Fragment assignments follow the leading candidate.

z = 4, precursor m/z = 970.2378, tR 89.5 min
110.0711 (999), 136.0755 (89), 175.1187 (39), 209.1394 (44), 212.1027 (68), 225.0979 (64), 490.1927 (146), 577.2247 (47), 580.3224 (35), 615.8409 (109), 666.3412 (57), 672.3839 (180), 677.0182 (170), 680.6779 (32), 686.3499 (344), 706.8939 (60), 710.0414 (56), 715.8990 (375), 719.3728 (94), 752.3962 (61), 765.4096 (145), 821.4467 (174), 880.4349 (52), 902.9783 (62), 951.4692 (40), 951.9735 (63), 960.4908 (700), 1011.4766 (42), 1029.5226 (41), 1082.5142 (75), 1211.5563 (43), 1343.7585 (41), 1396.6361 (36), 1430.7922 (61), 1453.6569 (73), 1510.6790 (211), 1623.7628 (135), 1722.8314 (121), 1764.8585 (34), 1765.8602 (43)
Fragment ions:
110.07	immonium H
960.49	b15(2+)
715.90	b11(2+)
686.35	b16(3+)
1510.68	y15
672.38	b10(2+)
821.45	b13(2+)
490.19	int(PNYD)
765.41	y7
1623.76	y16
1722.83	y17
615.84	b9(2+)
719.37	b17(3+)
136.08	immonium Y
1082.51	y10
1453.66	y14
212.10	int(PN)
951.97	b15-17(2+)
902.98	b14(2+)
752.40	b18(3+)
1430.79	b11
706.89	b11-18(2+)
666.34	y6
880.43	y8
1211.56	y11
1011.48	y9
1343.76	b10
175.12	y1
1396.64	y13
580.32	b8(2+)
Likeliest peptide: (+304.21)-TERPVNSAALSPNYDHVVLGGGQEAMDVTTTSTR (confident, 99%)
Formula: C157[13C]7H266N46[15N]2O58S
Monoisotopic mass: 3876.9237 Da
Bond coverage: 20 of 33
Species: Homo sapiens
Order taken from the database: T1-A8, P12-N13, G22-Q23, T29-T33

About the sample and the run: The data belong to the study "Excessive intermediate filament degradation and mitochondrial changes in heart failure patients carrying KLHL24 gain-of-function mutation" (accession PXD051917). Sample origin: Homo sapiens. Proteolysis was carried out with trypsin. Setup: Orbitrap Exploris 480, HCD.